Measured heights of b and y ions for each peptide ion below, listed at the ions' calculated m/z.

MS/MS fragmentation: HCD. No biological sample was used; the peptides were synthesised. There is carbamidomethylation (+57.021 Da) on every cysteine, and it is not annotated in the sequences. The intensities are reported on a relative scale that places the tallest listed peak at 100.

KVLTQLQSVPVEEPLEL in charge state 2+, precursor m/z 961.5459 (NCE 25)
(132.102,3) (y1)
(261.145,9) (y2)
(471.281,87) (y4)
(600.324,11) (y5)
(683.445,7) (b6)
(726.409,9) (b13(2+))
(774.935,8) (b14(2+))
(811.504,10) (b7)
(898.536,10) (b8)
(925.488,87) (y8)
(997.604,100) (b9)
(1193.725,11) (b11)
(1322.768,8) (b12)
(1451.810,21) (b13)

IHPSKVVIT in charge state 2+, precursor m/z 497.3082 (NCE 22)
(120.066,1) (y1)
(233.150,3) (y2)
(251.150,71) (b2)
(332.218,1) (y3)
(372.237,1) (y7(2+))
(381.237,2) (b7(2+))
(437.779,14) (b8(2+))
(440.766,12) (y8(2+))
(559.381,1) (y5)
(646.413,1) (y6)
(662.398,1) (b6)
(743.466,100) (y7)
(761.467,4) (b7)
(874.551,1) (b8)

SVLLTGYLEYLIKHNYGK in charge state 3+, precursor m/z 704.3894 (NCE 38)
(147.113,7) (y1)
(187.108,100) (b2)
(204.134,20) (y2)
(300.192,44) (b3)
(367.198,15) (y3)
(413.276,2) (b4)
(481.241,23) (y4)
(568.317,4) (y9(2+))
(618.299,57) (y5)
(632.838,5) (y10(2+))
(689.380,9) (y11(2+))
(746.394,40) (y6)
(770.912,2) (y12(2+))
(799.422,6) (y13(2+))
(849.946,10) (y14(2+))
(859.478,28) (y7)
(906.488,4) (y15(2+))
(954.517,4) (b16(2+))
(972.562,25) (y8)
(1135.626,24) (y9)
(1264.668,17) (y10)
(1377.753,10) (y11)
(1597.837,2) (y13)

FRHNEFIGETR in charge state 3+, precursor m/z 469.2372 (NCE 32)
(175.119,7) (y1)
(221.121,2) (b3(2+))
(276.167,39) (y2)
(278.143,26) (b4(2+))
(288.161,2) (y5(2+))
(304.177,8) (b2)
(342.664,76) (b5(2+))
(405.209,5) (y3)
(416.198,22) (b6(2+))
(441.236,16) (b3)
(462.231,100) (y4)
(472.741,2) (b7(2+))
(501.251,1) (b8(2+))
(551.767,1) (y9(2+))
(555.279,12) (b4)
(575.315,50) (y5)
(629.818,1) (y10(2+))
(684.321,35) (b5)
(722.383,21) (y6)
(831.390,20) (b6)
(851.426,3) (y7)
(944.474,1) (b7)
(965.469,1) (y8)
(1001.495,1) (b8)

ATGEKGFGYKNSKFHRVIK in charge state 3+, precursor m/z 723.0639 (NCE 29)
(147.113,50) (y1)
(173.092,34) (b2)
(359.156,18) (b4)
(400.250,9) (y6(2+))
(464.298,13) (y7(2+))
(507.814,13) (y8(2+))
(515.366,18) (y4)
(564.835,39) (y9(2+))
(577.285,13) (b11(2+))
(652.425,30) (y5)
(684.849,20) (b13(2+))
(738.925,18) (y12(2+))
(758.383,15) (b14(2+))
(799.494,51) (y6)
(812.460,14) (y13(2+))
(840.970,100) (y14(2+))
(905.018,38) (y15(2+))
(911.426,14) (b9)
(927.589,20) (y7)
(998.050,32) (y17(2+))
(1014.621,15) (y8)
(1128.664,20) (y9)

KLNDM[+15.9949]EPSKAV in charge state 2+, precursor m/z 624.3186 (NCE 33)
(118.086,10) (y1)
(189.123,33) (y2)
(242.186,13) (b2)
(309.649,3) (b5(2+))
(317.218,26) (y3)
(356.229,13) (b3)
(374.171,2) (b6(2+))
(404.250,6) (y4)
(422.697,2) (b7(2+))
(466.213,2) (b8(2+))
(471.256,39) (b4)
(501.303,46) (y5)
(503.729,2) (y9(2+))
(530.261,9) (b9(2+))
(565.779,89) (b10(2+))
(618.292,11) (b5)
(630.346,5) (y6)
(747.334,91) (b6)
(777.381,18) (y7)
(844.387,13) (b7)
(892.408,10) (y8)
(931.419,100) (b8)
(1006.451,35) (y9)
(1059.514,20) (b9)
(1119.535,22) (y10)

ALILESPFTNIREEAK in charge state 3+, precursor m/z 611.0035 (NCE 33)
(147.113,22) (y1)
(185.128,65) (b2)
(218.150,22) (y2)
(298.213,36) (b3)
(411.297,3) (b4)
(476.235,2) (y4)
(480.759,4) (y8(2+))
(554.293,8) (y9(2+))
(602.820,100) (y10(2+))
(632.336,10) (y5)
(646.336,93) (y11(2+))
(710.857,74) (y12(2+))
(745.420,4) (y6)
(767.399,82) (y13(2+))
(823.941,35) (y14(2+))
(859.463,11) (y7)
(960.511,17) (y8)
(1107.579,11) (y9)
(1204.632,24) (y10)
(1291.664,10) (y11)
(1420.707,7) (y12)

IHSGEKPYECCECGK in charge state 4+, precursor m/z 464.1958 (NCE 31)
(147.113,20) (y1)
(182.586,2) (y3(2+))
(204.134,41) (y2)
(251.150,86) (b2)
(327.123,6) (y5(2+))
(338.182,11) (b3)
(364.165,100) (y3)
(407.138,6) (y6(2+))
(456.732,37) (b8(2+))
(493.208,57) (y4)
(521.254,40) (b9(2+))
(524.246,16) (b5)
(601.269,31) (b10(2+))
(652.341,7) (b6)
(653.238,40) (y5)
(681.284,7) (b11(2+))
(813.269,6) (y6)
(912.457,2) (b8)
(1041.500,3) (b9)

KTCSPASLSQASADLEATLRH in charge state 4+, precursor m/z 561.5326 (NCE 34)
(156.077,85) (y1)
(230.150,3) (b2)
(239.110,2) (b4(2+))
(263.658,2) (y4(2+))
(287.636,4) (b5(2+))
(299.177,7) (y5(2+))
(312.178,19) (y2)
(363.698,5) (y6(2+))
(366.671,14) (b7(2+))
(390.181,4) (b3)
(420.240,12) (y7(2+))
(423.213,4) (b8(2+))
(425.262,23) (y3)
(466.729,13) (b9(2+))
(477.213,46) (b4)
(477.754,15) (y8(2+))
(513.272,18) (y9(2+))
(526.310,51) (y4)
(556.788,48) (y10(2+))
(557.288,32) (y16(3+))
(566.277,7) (b11(2+))
(592.307,74) (y11(2+))
(597.347,95) (y5)
(645.302,48) (b6)
(645.311,48) (b13(2+))
(656.336,14) (y12(2+))
(699.852,38) (y13(2+))
(726.389,76) (y6)
(732.334,100) (b7)
(756.394,5) (y14(2+))
(839.473,37) (y7)
(845.419,34) (b8)
(932.451,8) (b9)
(954.500,35) (y8)
(1025.537,21) (y9)
(1112.569,27) (y10)
(1183.607,19) (y11)

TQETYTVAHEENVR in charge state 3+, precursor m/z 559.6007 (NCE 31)
(175.119,24) (y1)
(230.114,49) (b2)
(392.191,33) (y6(2+))
(427.709,12) (y7(2+))
(477.244,19) (y8(2+))
(517.273,12) (y4)
(527.767,45) (y9(2+))
(609.299,38) (y10(2+))
(646.315,32) (y5)
(659.823,43) (y11(2+))
(724.344,100) (y12(2+))
(783.374,43) (y6)
(788.374,14) (y13(2+))
(854.411,33) (y7)
(1054.528,13) (y9)

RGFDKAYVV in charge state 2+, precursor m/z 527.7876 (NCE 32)
(118.086,10) (y1)
(217.155,49) (y2)
(302.664,3) (b5(2+))
(338.182,30) (b6(2+))
(361.198,7) (b3)
(380.218,3) (y3)
(419.714,100) (b7(2+))
(469.248,63) (b8(2+))
(476.225,66) (b4)
(604.320,72) (b5)
(675.357,96) (b6)
(838.421,86) (b7)
(937.489,9) (b8)